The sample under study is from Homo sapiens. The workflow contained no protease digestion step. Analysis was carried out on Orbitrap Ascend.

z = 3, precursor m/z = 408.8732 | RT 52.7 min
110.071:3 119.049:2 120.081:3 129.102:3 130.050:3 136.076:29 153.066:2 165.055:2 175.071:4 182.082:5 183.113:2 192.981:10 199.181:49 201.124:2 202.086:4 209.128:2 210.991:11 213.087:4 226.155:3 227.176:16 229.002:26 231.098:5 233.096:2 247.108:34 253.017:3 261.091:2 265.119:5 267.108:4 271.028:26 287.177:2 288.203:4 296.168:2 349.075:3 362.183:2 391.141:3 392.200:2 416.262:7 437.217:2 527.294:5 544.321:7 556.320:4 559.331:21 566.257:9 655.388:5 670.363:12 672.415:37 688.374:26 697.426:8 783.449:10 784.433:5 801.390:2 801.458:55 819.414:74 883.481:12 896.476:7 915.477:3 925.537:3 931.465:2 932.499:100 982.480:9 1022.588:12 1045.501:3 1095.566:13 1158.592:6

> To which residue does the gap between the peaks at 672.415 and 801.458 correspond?
They sit 129.043 apart, and that matches glutamate (E) (residue mass 129.043).

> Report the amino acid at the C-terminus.
That is leucine or isoleucine (L/I).

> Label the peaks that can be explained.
[(288.203, "y2 +RI"), (209.128, "y3(2+) +E"), (287.177, "y4(2+) +R"), (672.415, "y5 +V"), (801.458, "y6 +E"), (932.499, "y7 +M"), (1095.566, "y8 +Y"), (556.320, "y4-NH3"), (655.388, "y5-NH3"), (783.449, "y6-H2O"), (784.433, "y6-NH3"), (915.477, "y7-NH3"), (265.119, "a2"), (136.076, "imm Y")]

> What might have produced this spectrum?
#1 EYMEVRERI - 99%
Likely co-fragmented peptide: HEIGELQQRL, charge 3, m/z 408.22; its peaks: b2 267.108, y3 416.262, b4 437.217, y4 544.321, b5 566.257